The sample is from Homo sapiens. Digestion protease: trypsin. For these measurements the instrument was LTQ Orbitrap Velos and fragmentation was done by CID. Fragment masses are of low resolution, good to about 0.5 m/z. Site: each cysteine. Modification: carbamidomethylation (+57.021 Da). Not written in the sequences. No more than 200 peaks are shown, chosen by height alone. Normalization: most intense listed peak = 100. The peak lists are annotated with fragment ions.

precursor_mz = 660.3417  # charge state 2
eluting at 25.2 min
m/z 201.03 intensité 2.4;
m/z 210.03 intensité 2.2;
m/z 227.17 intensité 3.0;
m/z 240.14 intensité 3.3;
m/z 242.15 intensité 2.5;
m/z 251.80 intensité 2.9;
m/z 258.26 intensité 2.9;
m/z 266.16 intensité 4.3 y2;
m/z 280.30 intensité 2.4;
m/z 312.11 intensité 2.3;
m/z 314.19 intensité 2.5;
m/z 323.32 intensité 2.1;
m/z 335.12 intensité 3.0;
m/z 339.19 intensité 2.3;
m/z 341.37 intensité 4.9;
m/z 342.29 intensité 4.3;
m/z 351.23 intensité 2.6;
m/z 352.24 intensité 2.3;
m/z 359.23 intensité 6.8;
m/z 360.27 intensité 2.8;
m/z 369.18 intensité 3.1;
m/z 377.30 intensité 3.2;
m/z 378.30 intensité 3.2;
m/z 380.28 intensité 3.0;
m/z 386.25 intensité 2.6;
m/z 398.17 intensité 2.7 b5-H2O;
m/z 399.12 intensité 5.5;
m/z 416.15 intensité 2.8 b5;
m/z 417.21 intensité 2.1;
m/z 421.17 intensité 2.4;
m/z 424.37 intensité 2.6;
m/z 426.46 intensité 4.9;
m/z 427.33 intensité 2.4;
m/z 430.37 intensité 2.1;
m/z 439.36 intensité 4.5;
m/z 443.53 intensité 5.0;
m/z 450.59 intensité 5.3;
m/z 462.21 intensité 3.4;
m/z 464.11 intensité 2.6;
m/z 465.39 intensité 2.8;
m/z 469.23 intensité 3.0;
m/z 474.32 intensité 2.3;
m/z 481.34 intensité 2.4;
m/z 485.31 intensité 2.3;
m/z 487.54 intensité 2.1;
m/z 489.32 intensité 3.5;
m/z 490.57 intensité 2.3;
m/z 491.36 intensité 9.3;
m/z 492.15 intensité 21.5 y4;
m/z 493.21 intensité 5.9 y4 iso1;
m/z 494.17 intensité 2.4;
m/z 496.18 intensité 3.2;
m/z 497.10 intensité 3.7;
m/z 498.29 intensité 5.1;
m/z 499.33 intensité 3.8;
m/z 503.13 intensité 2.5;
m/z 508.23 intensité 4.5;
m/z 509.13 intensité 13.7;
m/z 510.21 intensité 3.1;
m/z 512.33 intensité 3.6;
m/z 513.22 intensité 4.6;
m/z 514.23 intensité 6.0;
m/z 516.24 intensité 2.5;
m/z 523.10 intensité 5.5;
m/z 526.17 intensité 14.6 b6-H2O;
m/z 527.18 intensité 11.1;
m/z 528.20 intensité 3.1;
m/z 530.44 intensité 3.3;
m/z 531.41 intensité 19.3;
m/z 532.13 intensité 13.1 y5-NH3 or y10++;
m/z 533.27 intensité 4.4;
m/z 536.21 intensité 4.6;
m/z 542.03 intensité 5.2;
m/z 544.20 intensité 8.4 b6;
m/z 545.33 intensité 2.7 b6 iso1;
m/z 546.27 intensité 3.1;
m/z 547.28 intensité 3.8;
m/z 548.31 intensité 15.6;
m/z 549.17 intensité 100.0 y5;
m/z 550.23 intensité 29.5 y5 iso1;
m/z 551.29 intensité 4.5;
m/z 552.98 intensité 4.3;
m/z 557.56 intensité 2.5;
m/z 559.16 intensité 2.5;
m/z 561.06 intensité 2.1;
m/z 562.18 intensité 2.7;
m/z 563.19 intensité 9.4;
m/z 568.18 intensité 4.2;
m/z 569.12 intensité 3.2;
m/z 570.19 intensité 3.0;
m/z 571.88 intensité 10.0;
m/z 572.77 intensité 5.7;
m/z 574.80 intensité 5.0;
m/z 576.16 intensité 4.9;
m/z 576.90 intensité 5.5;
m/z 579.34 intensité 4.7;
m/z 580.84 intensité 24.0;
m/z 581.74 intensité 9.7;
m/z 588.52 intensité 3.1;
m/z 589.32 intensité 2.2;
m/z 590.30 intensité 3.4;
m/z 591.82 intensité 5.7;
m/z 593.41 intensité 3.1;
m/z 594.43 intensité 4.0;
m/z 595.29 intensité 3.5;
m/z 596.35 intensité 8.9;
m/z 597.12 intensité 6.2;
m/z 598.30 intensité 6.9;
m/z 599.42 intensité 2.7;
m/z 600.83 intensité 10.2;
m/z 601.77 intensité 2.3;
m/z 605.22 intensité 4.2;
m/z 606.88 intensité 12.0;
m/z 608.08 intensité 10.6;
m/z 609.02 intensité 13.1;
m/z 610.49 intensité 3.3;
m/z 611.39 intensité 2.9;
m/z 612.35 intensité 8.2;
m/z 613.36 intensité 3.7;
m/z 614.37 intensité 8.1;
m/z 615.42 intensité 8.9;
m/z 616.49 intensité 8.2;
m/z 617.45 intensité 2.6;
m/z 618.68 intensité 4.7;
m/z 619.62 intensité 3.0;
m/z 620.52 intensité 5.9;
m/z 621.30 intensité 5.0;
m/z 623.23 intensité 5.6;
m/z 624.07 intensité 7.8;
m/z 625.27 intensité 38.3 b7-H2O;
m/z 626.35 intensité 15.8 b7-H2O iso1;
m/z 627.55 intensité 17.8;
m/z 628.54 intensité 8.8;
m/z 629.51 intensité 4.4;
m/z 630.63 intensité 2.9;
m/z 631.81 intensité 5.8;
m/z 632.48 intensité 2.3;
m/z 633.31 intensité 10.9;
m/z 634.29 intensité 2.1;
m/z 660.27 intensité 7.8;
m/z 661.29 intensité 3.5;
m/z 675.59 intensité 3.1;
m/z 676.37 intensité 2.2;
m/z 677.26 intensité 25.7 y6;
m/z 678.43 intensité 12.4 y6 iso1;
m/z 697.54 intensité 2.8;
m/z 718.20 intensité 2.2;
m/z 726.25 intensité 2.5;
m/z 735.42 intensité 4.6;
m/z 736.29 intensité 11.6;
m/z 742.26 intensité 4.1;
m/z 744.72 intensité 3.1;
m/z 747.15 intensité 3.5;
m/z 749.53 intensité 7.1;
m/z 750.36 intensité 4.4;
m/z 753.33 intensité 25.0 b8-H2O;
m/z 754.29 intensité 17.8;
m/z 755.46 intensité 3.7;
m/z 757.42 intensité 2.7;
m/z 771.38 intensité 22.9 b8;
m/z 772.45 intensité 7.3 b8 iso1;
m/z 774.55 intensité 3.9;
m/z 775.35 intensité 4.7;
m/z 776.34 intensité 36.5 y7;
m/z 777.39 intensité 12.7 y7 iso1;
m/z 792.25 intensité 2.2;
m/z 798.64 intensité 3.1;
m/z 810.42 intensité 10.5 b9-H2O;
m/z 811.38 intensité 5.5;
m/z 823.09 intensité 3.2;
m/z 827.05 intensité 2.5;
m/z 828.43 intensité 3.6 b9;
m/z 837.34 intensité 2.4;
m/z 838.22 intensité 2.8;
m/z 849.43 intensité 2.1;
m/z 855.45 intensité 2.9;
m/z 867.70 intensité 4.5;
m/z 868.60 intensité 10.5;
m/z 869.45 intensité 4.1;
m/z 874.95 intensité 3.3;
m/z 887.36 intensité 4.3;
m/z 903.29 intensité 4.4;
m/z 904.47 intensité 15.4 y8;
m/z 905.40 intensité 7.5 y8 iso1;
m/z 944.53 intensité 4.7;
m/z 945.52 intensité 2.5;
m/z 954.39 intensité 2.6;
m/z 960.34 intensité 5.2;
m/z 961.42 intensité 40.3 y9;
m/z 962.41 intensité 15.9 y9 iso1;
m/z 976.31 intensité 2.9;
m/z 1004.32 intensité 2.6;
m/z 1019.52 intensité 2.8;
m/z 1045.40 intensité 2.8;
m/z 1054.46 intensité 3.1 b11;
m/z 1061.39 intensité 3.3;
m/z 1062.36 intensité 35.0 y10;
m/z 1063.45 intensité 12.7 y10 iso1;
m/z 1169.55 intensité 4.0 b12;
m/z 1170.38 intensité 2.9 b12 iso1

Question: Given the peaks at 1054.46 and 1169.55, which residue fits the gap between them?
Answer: Delta = 115.09; match: aspartate (D) (residue mass 115.03).

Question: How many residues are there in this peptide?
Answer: 13 residues in total.

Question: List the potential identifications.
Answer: GTVTGQVQGPEDK[Label:2H(4)] [near certain, 99%]

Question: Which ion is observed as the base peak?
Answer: It is y5 at m/z 549.17: the last 5 residues (GPEDK), charge 1+.

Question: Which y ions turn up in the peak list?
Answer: y2, y4, y5, y6, y7, y8, y9 and y10.

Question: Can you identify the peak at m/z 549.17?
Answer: That's y5 at m/z 549.17, in other words the last 5 residues (GPEDK), charge 1+.